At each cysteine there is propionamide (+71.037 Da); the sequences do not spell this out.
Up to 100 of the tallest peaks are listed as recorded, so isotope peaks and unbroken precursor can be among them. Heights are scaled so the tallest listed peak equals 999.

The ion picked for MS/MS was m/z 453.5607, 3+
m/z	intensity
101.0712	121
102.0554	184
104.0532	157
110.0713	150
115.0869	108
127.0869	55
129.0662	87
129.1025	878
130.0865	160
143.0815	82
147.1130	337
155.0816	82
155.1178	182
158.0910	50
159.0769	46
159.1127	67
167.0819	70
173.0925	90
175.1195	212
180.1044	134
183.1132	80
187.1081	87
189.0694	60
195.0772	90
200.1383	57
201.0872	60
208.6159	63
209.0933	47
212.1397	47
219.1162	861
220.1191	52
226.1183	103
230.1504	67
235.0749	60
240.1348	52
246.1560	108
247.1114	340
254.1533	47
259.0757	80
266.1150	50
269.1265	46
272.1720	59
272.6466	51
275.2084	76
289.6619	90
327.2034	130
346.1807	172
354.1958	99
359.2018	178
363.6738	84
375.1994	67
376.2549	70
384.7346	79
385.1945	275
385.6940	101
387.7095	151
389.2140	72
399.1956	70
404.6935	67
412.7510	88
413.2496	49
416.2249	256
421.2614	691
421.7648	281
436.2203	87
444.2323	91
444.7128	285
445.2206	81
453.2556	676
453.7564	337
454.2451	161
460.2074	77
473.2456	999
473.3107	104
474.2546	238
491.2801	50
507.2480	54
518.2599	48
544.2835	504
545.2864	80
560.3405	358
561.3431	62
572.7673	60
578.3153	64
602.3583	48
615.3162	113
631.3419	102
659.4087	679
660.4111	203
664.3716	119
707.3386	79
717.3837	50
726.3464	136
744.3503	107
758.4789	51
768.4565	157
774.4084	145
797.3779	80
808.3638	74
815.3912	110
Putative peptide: AKEAEGGTAAGGPSR 0.99
Modifications: none
Molecular formula: C54H91N19O22
Explained intensity: 23%
Bond coverage: 7 of 14
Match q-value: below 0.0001
From protein: Vacuolar protein sorting-associated protein 18 homolog (VPS18, A6QR33)
Species: Bos taurus
Measured neutral mass: 1357.660 Da
Order taken from the database: A1-K2, E3-T8, P13-S14
Peak identities: 473.2456 [y5], 544.2835 [y6], 416.2249 [y4], 175.1195 [y1], 102.0554 [E immonium], 359.2018 [y3], 726.3464 [b8-H2O], 180.1044 [y3++], 615.3162 [y7], 815.3912 [b9], 744.3503 [b8], 363.6738 [b8-H2O++], 545.2864 [y6 13C], 797.3779 [b9-H2O], 183.1132 [b2-NH3], 399.1956 [y4-NH3], 208.6159 [y4++], 200.1383 [b2], 272.6466 [y6++], 158.0910 [y1-NH3]

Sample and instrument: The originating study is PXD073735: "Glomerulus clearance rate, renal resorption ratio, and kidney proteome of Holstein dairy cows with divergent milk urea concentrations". The sample analysed here came from Bos taurus. Sample conditions: strain: German Holstein; material: kidney cortex and medulla; medium: total mixed ration, 15% crude protein. Proteolysis: trypsin. Run on Q Exactive HF.